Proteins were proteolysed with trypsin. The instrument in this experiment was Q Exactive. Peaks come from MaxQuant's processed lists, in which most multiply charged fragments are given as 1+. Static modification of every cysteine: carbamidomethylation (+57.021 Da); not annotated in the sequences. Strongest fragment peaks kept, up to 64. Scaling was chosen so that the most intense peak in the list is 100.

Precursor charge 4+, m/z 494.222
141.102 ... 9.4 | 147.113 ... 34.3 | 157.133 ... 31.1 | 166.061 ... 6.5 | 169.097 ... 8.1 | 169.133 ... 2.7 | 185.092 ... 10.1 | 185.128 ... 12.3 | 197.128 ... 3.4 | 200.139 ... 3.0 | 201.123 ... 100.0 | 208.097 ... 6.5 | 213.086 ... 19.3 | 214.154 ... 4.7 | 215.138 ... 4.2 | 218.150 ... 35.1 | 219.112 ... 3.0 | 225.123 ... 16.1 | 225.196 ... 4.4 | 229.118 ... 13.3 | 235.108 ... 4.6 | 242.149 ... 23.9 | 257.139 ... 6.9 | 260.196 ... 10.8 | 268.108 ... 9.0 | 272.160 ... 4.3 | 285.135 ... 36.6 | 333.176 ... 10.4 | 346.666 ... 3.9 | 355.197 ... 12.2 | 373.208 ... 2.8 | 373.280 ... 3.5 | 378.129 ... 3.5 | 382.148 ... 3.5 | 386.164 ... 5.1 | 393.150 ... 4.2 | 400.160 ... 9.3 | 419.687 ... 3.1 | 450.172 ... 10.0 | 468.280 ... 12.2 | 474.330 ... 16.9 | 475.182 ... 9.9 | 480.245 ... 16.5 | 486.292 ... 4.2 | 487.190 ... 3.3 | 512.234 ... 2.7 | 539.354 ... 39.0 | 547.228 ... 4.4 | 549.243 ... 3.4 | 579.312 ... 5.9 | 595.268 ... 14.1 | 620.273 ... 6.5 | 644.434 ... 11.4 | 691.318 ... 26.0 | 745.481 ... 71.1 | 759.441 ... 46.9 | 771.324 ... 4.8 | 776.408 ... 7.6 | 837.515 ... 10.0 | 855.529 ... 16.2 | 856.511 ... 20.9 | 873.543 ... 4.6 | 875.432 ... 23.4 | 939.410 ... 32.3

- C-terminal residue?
  That is lysine (K).

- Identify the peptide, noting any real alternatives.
  FHDFHSPALDDPDFDAK (99%)

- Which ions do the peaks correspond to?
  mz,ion
147.11,y1
200.14,y2-H2O
201.12,y2-NH3
218.15,y2
257.14,a2
285.14,b2
333.18,y3
346.67,y6++
378.13,internal DFD
382.15,b3-H2O
386.16,b6++
400.16,b3
475.18,internal DPDF
480.25,y4
487.19,internal DFHS
512.23,internal PALDD
547.23,b4
595.27,y5
771.32,b6
939.41,b8